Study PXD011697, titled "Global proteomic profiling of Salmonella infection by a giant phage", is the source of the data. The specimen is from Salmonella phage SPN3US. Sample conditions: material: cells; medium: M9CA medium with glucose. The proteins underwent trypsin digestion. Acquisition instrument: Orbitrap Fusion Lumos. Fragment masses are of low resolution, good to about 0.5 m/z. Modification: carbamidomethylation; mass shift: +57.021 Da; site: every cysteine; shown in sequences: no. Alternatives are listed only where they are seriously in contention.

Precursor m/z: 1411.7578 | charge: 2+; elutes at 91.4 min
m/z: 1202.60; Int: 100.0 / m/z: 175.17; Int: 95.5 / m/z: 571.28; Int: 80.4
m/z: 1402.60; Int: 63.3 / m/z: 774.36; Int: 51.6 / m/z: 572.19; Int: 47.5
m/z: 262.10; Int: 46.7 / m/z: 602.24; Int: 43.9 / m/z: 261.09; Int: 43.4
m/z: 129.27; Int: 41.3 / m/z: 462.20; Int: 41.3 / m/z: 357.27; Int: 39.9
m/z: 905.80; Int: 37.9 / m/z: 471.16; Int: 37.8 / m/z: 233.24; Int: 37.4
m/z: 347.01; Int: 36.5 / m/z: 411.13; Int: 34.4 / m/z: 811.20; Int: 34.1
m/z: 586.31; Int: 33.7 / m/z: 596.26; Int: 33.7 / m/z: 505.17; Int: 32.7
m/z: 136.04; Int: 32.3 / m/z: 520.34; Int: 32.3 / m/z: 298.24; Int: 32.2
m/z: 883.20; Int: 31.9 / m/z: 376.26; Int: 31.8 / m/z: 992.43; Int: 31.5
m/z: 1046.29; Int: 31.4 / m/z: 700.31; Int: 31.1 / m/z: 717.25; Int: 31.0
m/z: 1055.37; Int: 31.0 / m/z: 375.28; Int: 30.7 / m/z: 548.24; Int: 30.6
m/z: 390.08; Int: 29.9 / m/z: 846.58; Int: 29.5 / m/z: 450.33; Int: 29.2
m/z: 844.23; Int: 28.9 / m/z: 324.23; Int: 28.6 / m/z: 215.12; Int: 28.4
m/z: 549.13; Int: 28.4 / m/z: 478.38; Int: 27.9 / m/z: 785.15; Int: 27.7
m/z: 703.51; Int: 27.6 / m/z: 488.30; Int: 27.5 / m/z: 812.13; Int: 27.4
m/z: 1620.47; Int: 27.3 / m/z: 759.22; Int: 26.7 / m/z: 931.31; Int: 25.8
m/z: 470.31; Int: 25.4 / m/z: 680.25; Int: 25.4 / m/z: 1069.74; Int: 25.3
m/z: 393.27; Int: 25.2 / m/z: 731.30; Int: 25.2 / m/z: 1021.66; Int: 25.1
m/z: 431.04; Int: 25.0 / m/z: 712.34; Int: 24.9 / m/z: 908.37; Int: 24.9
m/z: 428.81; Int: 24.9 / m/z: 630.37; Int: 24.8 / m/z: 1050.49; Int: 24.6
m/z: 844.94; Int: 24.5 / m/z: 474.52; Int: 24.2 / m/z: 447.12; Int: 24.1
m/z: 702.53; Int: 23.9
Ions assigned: 175.17 [y1 +R], 992.43 [y9], 1202.60 [y11 +PL], 375.28 [b3 +NPY], 462.20 [b4 +S], 731.30 [b6 +IR], 1069.74 [b18^2], 347.01 [a3], 703.51 [a6], 357.27 [b3-H2O or y3-NH3], 1402.60 [precursor-H2O^2], 136.04 [imm. Y]
First choice: NPYSIRPWQHVLEPLSGYIVVAQR
Posterior probability: 90%
Formula: C131H200N36O34
Mass error: -0.6 ppm
Intensity explained: 25%
Bond coverage: 7 of 23
Neutral mass: 2821.501 Da